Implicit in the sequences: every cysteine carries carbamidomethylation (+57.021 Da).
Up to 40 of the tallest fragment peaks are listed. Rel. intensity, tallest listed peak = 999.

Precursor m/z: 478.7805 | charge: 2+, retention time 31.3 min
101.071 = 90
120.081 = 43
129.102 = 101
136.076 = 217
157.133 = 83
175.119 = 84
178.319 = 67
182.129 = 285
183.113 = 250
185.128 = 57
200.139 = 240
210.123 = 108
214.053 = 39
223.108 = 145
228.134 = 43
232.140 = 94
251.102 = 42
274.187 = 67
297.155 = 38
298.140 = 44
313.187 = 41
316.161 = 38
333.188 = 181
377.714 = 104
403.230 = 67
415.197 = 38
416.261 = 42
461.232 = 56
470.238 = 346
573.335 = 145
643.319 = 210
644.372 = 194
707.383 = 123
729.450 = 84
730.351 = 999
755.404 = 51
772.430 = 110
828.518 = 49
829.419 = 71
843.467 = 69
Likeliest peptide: LAQAGIEVR [very strong, 99%]
Elemental formula: C41H73N13O13; Theoretical neutral mass: 955.5451 Da; Precursor mass error: +1.4 ppm; Share of listed intensity explained: 23%; Bonds covered: 7 of 8; Order not shown by the fragments: G5-I6
Peak identities:
644.372,y(6)
573.335,y(5)
772.430,y(7)
377.714,y(7)-H2O²⁺
101.071,imm. Q
175.119,y(1)
157.133,a(2)
843.467,y(8)
403.230,y(3)
274.187,y(2)
185.128,b(2)
755.404,y(7)-NH3
313.187,b(3)
Likely co-fragmented peptide: QVSYFTGR [z=2] - b(2) 228.134, y(2) 232.140, y(3) 333.188, y(5) 643.319, y(6) 730.351, y(7) 829.419

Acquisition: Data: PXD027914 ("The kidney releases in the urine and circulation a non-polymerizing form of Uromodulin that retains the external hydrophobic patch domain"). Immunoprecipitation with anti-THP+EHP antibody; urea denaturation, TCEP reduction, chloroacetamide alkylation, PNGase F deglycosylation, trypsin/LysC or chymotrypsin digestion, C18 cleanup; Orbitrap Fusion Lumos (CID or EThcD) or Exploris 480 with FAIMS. Enzyme: trypsin. The fragmentation method was HCD.